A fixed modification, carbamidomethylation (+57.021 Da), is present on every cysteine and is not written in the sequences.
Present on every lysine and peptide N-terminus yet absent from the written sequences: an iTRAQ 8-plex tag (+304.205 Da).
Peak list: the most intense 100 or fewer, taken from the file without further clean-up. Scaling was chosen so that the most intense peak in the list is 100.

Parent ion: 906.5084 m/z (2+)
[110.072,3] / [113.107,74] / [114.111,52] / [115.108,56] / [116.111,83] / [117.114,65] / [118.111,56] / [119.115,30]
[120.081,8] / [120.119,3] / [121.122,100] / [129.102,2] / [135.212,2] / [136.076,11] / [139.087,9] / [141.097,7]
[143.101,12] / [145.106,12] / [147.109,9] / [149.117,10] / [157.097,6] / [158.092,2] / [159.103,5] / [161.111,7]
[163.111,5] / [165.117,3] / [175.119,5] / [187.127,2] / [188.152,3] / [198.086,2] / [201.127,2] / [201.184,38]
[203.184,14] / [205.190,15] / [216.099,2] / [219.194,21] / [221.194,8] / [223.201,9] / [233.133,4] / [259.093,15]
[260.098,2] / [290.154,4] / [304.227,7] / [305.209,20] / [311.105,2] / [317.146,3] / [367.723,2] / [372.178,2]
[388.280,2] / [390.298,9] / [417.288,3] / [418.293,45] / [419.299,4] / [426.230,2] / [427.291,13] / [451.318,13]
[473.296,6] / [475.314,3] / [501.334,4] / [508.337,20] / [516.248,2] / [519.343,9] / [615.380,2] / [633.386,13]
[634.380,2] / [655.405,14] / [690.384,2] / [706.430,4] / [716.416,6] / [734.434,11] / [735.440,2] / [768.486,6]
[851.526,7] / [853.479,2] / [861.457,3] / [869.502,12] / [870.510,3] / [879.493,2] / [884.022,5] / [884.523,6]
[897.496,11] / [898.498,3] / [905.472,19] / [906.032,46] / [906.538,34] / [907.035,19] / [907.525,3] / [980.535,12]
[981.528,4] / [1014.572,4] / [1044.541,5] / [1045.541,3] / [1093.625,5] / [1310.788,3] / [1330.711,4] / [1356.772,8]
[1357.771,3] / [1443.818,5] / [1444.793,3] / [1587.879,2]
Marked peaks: y1 451.318, y2 508.337, y3 655.405, y4 768.486, b1 418.293, b2 519.343, b3 633.386, b4 734.434, b5 897.496, b6 1044.541, y5-CH4SO 851.526, b2-H2O 501.334, b3-H2O 615.380, b4-H2O 716.416, b5-H2O 879.493, b6-CH4SO 980.535, a1 390.298, a5 869.502, int. TNT 317.146, imm Y 136.076, cleaved tag 305.209, reporter 113.107, reporter 114.111, reporter 115.108, reporter 116.111, reporter 117.114, reporter 118.111, reporter 119.115, reporter 120.119, reporter 121.122, b1 M+1 419.299, b4 M+1 735.440, a5 M+1 870.510, b5 M+1 898.498, b6 M+1 1045.541
Possible peptides:
1. ITNTYM[Oxidation]LFGK (99%)
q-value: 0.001; Source protein: Uncharacterized protein (PTTT1_LOCUS230, A0A8J9RYJ4); Species: Phaeodactylum tricornutum; Stretches of unproven order: none

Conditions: The sample was obtained from Phaeodactylum tricornutum. Experimental condition: material: cells. Protein cleavage by trypsin. Tandem mass spectra were obtained on LTQ Orbitrap Velos.